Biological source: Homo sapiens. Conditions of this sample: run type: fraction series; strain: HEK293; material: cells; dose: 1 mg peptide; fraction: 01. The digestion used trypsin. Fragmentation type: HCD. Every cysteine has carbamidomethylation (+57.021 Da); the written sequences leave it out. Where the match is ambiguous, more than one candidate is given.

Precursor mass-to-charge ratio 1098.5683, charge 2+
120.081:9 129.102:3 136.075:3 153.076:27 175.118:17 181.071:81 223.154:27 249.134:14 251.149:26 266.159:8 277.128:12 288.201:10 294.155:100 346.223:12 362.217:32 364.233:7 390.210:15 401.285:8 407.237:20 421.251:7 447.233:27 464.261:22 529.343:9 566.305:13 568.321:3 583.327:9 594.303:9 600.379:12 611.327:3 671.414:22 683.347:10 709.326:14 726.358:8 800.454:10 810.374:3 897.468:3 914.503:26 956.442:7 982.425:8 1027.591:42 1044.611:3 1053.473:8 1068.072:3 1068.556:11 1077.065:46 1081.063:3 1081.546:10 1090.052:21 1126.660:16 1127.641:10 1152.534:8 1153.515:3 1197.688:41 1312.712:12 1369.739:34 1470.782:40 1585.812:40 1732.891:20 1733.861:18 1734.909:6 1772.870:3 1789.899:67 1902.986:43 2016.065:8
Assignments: 175.118: y1 +R, 288.201: y2 +L, 401.285: y3 +I, 529.343: y4 +Q, 600.379: y5 +A, 671.414: y6 +A, 800.454: y7 +E, 914.503: y8 +N, 1027.591: y9 +L, 1126.660: y10 +V, 1197.688: y11 +A, 1312.712: y12 +D, 1369.739: y13 +G, 1470.782: y14 +T, 1585.812: y15 +D, 1732.891: y16 +F, 1789.899: y17 +G, 1902.986: y18 +L, 2016.065: y19 +I, 181.071: b1 +[+43.0058]-H, 294.155: b2 +I, 407.237: b3 +L, 464.261: b4 +G, 611.327: b5 +F, 726.358: b6 +D, 897.468: y8-NH3, 1772.870: y17-NH3, 153.076: a1, 266.159: a2, 1090.052: precursor-NH3^2, 120.081: imm(F)
Likeliest peptide: [+43.0058]-HILGFDTGDAVLNEAAQILR
Estimated probability: 0.99
Modifications: carbamylation on the N-terminus | Theoretical neutral mass: 2195.1335 Da | Taxon: Homo sapiens | Neutral mass: 2195.122 Da | Residues the ladder does not order: none